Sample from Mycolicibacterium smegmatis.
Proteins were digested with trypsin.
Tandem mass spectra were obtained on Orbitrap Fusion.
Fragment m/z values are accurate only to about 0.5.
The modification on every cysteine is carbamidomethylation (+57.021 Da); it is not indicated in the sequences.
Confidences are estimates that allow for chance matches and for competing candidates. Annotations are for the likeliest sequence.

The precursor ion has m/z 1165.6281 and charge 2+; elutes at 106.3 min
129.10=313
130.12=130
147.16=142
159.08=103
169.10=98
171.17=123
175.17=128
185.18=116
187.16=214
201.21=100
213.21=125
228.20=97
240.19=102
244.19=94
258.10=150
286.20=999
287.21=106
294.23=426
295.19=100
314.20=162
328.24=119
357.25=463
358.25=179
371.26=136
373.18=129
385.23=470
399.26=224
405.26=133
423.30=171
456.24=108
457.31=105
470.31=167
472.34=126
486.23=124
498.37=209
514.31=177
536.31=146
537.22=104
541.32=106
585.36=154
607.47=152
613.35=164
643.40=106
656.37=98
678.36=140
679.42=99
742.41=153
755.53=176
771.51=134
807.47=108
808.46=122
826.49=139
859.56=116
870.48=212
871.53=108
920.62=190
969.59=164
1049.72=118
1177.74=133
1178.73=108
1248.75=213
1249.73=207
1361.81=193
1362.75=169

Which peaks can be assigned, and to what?
147.16 → y1
294.23 → y2
423.30 → y3
536.31 → y4
607.47 → y5
678.36 → y6
807.47 → y7
920.62 → y8
1177.74 → y10
1248.75 → y11
1361.81 → y12
859.56 → y15 2+
171.17 → b2
286.20 → b3
385.23 → b4
498.37 → b5
613.35 → b6
742.41 → b7
870.48 → b8
969.59 → b9
129.10 → y1-H2O
405.26 → y3-H2O
357.25 → a4
470.31 → a5
585.36 → a6
871.53 → b8 M+1
1178.73 → y10 M+1
1249.73 → y11 M+1
1362.75 → y12 M+1

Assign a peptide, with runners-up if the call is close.
VADVLDEQVLAEKIEAALEFK
Match probability: 99%

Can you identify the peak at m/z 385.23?
m/z 385.23 is identified as b4, representing the first 4 residues (VADV), charge 1+.

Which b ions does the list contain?
b2, b3, b4, b5, b6, b7, b8 and b9.

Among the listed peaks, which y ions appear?
y1, y2, y3, y4, y5, y6, y7, y8, y10, y11, y12 and y15.

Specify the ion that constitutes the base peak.
m/z 286.20 corresponds to b3, i.e. the first 3 residues (VAD), charge 1+.